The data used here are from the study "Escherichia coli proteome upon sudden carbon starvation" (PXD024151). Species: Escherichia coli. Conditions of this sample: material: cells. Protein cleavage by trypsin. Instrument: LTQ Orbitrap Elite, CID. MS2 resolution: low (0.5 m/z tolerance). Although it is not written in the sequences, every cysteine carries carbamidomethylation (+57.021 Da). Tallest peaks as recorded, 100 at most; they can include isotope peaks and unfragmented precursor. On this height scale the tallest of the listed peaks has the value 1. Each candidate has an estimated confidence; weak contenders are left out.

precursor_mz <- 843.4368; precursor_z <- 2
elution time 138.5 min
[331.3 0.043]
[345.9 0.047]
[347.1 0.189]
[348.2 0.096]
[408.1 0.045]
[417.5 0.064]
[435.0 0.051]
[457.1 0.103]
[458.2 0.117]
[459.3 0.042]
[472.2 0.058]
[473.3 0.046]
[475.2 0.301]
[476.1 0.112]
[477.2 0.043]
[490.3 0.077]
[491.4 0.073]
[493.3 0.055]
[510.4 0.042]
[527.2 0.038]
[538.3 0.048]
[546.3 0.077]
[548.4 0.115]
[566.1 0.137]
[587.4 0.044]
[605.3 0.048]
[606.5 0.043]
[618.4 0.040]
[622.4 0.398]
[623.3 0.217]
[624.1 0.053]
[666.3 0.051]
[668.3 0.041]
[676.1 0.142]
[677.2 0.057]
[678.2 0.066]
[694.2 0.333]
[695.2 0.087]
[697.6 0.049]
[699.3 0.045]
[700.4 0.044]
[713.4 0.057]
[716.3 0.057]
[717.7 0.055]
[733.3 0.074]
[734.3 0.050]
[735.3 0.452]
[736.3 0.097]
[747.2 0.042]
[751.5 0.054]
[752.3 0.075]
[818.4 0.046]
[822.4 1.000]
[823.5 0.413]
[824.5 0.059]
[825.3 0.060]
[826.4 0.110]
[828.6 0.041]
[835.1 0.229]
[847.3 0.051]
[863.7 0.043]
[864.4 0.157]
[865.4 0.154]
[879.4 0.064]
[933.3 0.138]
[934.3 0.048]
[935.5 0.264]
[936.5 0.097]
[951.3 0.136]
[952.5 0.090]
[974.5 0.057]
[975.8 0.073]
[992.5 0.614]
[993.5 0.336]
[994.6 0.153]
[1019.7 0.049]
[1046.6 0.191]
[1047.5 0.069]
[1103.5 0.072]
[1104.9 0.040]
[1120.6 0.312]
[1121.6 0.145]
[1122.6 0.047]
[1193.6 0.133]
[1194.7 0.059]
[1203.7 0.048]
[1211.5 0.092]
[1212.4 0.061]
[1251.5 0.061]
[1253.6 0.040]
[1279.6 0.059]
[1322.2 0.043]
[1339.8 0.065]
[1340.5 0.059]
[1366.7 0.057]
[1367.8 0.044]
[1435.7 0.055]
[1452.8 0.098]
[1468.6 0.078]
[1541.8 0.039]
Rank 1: AFTDMQGLSLFQLSK
Estimated probability: 0.99
Mods: none
Precursor error: +5.7 ppm
Explained intensity: 65%
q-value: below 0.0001
From protein: Flagellar hook-associated protein 3 (flgL, P29744)
Location: 303-317
Stretches of unproven order: A1-T3, L13-K15
Peaks accounted for:
347.1  y3
475.2  y4
622.4  y5
735.3  y6
822.4  y7
935.5  y8
992.5  y9
1120.6  y10
1251.5  y11
1366.7  y12
566.1  b5
694.2  b6
864.4  b8
951.3  b9
1211.5  b11
457.1  y4-H2O
458.2  y4-NH3
605.3  y5-NH3
974.5  y9-H2O
1103.5  y10-NH3
676.1  b6-H2O
847.3  b8-NH3
933.3  b9-H2O
1193.6  b11-H2O
1435.7  b13-NH3
666.3  a6
459.3  y4-NH3 13C
476.1  y4 13C
623.3  y5 13C
695.2  b6 13C
736.3  y6 13C
823.5  y7 13C
936.5  y8 13C
952.5  b9 13C
993.5  y9 13C
1121.6  y10 13C
1194.7  b11-H2O 13C
1212.4  b11 13C
1367.8  y12 13C